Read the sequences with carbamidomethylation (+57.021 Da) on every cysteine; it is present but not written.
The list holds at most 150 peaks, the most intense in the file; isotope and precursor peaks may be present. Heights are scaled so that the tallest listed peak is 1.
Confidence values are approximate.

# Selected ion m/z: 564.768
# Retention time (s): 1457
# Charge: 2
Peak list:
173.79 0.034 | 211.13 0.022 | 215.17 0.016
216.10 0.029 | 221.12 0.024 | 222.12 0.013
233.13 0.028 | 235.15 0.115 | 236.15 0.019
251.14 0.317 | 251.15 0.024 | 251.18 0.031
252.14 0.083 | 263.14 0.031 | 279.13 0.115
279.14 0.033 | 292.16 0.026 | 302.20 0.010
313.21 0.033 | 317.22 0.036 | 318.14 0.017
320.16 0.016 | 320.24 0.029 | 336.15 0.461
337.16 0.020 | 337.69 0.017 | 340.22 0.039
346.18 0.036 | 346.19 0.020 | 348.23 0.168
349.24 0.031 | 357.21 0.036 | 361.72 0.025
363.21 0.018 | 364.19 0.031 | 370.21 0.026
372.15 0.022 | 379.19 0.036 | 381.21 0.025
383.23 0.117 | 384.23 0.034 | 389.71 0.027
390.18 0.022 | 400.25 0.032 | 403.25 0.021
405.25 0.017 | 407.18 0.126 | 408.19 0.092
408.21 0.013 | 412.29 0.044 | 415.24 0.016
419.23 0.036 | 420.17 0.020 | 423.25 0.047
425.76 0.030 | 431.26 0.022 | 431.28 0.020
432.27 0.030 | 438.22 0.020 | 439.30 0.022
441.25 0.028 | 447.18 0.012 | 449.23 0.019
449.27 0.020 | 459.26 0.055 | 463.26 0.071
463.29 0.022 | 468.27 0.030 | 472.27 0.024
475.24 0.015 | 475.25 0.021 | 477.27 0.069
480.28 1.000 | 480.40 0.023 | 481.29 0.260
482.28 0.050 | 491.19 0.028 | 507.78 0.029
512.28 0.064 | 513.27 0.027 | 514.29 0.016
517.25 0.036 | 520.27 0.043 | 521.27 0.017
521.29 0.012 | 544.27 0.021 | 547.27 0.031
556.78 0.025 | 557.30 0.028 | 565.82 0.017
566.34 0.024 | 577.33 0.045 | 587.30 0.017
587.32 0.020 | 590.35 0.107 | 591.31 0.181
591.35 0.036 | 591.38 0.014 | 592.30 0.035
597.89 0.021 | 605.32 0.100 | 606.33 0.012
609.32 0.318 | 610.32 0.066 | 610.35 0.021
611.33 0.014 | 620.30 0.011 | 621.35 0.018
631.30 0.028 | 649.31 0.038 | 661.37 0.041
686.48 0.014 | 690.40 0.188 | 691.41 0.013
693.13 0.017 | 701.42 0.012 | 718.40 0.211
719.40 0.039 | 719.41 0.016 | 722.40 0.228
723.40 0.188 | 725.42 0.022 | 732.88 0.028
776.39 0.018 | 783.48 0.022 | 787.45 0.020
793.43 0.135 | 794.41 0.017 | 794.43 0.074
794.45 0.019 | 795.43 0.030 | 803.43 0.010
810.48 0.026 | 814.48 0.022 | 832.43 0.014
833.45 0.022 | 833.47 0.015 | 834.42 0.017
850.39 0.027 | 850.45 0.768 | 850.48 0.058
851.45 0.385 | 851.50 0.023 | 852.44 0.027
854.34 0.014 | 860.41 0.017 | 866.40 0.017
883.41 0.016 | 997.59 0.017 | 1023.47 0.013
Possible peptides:
- DYGALEPHIN [confident]
Modifications: none
Formula: C50H73N13O17
Cleavages seen: 6 of 9
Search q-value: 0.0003
Taxon: Homo sapiens
Precursor neutral mass: 1127.521 Da
Termini: one end was not made by the enzyme
Order not shown by the fragments: D1-Y2, H8-N10
Fragment matches:
y(3) 383.23
y(4) 480.28
y(5) 609.32
y(6) 722.40
y(7) 793.43
y(8) 850.45
b(2) 279.13
b(3) 336.15
b(4) 407.18
b(5) 520.27
b(6) 649.31
y(4)-17 463.26
y(5)-18 591.31
y(8)-17 833.45
b(6)-18 631.30
a(2) 251.14
a(4) 379.19
a(7) 718.40
y(3)+i 384.23
b(5)+i 521.27
y(5)+i 610.32
y(7)+i 794.41

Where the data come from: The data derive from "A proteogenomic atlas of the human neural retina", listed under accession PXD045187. The origin of the sample is Homo sapiens. Recorded for this sample: material: neural retina; clinical group: healthy (no visual impairment). Proteins were proteolysed with chymotrypsin. The measurements were made on timsTOF Pro 2. Fragment tolerance: 0.5 m/z.